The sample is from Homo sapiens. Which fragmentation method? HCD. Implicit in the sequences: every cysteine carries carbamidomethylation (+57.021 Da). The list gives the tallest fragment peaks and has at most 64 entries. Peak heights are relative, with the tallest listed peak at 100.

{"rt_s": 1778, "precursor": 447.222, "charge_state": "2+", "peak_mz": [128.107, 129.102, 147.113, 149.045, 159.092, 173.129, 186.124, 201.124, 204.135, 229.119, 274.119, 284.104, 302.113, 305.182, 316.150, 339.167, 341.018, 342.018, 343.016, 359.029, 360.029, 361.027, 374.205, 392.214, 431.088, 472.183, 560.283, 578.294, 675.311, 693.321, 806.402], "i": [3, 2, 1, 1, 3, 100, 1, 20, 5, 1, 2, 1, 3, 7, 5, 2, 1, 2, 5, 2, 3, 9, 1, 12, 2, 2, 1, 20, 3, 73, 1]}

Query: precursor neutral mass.
Result 892.429 Da; calc: (m/z − 1.00728) × 2.

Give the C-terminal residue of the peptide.
Lysine, K.

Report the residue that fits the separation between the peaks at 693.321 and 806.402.
Observed 113.081, residue mass 113.084, matched to leucine or isoleucine (L/I).

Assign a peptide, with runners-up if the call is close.
- SLDWSTGK: 99%

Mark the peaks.
y1-H2O = 129.102, y1 = 147.113, imm(W) = 159.092, a2 = 173.129, y2-H2O = 186.124, b2 = 201.124, y2 = 204.135, LD internal = 229.119, WS internal = 274.119, DW internal = 302.113, y3 = 305.182, b3 = 316.150, y4-H2O = 374.205, y4 = 392.214, y5-H2O = 560.283, y5 = 578.294, y6-H2O = 675.311, y6 = 693.321, y7 = 806.402

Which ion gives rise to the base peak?
m/z 173.129 is labelled a2, which refers to the first 2 residues (SL), charge 1+, minus CO.